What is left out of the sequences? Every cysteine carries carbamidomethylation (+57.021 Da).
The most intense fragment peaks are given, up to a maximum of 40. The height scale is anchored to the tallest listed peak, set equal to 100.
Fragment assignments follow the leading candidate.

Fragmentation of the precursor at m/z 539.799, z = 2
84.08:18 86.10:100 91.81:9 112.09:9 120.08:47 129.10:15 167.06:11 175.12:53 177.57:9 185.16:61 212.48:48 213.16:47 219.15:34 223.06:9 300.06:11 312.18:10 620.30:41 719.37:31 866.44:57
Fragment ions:
y1 175.12
y2 312.18
y5 620.30
y6 719.37
y7 866.44
b2 213.16
a2 185.16
Imm-L/I 86.10
Imm-R-NH3 112.09
Imm-F 120.08
Proposed sequence: IVFVNGHHR - near certain, 99%
Modified residues: none; Share of listed intensity explained: 74%; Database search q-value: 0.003

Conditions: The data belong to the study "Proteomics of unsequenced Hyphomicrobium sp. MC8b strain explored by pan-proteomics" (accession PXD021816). Sample origin: Hyphomicrobium sp. MC8b. Recorded for this sample: strain: MC8b; material: cells; medium: mineral minimal medium; time: exponential phase; genome: PRJEB40967. Proteins were subjected to digestion with trypsin. The mass spectrometer was Q Exactive HF.